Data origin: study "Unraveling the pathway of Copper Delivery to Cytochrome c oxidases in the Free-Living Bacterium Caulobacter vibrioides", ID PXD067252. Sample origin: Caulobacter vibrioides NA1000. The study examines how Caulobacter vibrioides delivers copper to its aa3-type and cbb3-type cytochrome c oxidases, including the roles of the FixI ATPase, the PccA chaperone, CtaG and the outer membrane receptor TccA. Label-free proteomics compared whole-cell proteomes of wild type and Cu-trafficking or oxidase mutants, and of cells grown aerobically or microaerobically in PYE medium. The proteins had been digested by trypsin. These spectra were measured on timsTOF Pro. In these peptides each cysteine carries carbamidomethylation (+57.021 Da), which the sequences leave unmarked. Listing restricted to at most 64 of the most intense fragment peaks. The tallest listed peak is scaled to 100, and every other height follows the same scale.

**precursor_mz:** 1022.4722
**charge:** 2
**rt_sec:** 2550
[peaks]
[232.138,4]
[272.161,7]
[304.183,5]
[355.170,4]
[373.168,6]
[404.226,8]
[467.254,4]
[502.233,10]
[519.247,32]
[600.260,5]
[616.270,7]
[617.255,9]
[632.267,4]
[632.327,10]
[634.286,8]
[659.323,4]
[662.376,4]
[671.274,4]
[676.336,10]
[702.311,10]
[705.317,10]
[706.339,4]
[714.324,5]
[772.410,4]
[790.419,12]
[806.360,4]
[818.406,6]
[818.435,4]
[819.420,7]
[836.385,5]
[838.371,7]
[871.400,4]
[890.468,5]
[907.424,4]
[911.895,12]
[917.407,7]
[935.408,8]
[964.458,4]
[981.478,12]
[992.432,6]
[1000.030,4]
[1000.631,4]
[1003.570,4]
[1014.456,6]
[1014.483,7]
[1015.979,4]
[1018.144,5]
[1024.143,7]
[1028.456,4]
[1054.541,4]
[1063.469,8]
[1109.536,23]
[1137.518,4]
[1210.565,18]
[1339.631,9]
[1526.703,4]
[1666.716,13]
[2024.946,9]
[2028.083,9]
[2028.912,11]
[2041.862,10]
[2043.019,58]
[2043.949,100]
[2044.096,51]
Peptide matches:
1. DGLSFNAETGAYWIDTAGR	almost certain, 99%
Chemical formula: C90H130N24O31
Mass error: -1.7 ppm
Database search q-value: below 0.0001
Neutral mass: 2042.930 Da
Stretches of unproven order: D1-S4, F5-N6, T16-A17, G18-R19
Annotation: y2 (232.138); y4 (404.226); y5 (519.247); y6 (632.327); y7 (818.406); y8 (981.478); y10 (1109.536); y11 (1210.565); y12 (1339.631); y15^2+ (836.385); b4 (373.168); b6 (634.286); b7 (705.317); b9 (935.408); b10 (992.432); b11 (1063.469); y8-17 (964.458); y16-17^2+ (871.400); b5-18 (502.233); b6-18 (616.270); b6-17 (617.255); b9-18 (917.407)